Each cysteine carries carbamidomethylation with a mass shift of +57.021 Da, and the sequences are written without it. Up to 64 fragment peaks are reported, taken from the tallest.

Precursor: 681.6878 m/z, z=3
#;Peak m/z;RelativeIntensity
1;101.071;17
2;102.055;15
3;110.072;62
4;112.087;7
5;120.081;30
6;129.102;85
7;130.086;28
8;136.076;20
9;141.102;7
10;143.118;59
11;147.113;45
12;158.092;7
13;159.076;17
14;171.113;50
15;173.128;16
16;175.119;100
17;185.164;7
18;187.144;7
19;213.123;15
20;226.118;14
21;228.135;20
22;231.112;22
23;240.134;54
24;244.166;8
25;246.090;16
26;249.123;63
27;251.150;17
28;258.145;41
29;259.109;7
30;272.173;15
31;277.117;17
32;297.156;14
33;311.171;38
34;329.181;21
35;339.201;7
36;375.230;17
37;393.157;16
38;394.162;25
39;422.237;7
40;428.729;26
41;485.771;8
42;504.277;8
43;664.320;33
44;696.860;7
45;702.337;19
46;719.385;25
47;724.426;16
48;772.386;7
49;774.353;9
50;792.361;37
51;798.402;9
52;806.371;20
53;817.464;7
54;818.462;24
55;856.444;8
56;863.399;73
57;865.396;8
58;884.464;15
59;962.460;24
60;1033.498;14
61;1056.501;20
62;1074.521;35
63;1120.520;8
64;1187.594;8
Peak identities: {"147.11": "y1 +K", "375.23": "y3 +VE", "719.39": "y6 +SEK", "856.44": "y7 +H", "428.73": "y7^2+", "277.12": "b2 +EF", "1074.52": "b9", "1187.59": "b10 +I", "884.46": "b15^2+", "129.10": "y1-18", "130.09": "y1-17", "258.15": "y2-18", "259.11": "b2-18", "1056.50": "b9-18", "102.06": "a1", "249.12": "a2", "101.07": "Q immonium", "110.07": "H immonium", "112.09": "R-17 immonium", "120.08": "F immonium"}
Sequence: EFLADRVQDIHSEKVEK (strong)
Modified residues: none; Formula: C89H143N25O30; Precursor mass error: -0.8 ppm; Cleavages seen: 7 of 16; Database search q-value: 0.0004; Neutral mass: 2042.042 Da; Residues the ladder does not order: E1-F2, L3-D9, S12-K14

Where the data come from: The sample is from Neurospora crassa. The sample: strain: FGSC 2489; genotype: wild type; medium: Vogel's salts, pre-grown on 2% sucrose; treatment: glucomannodextrins; dose: 2 mM; time: 2 minute. Proteolysis was carried out with trypsin. Tandem mass spectra were obtained on Q Exactive.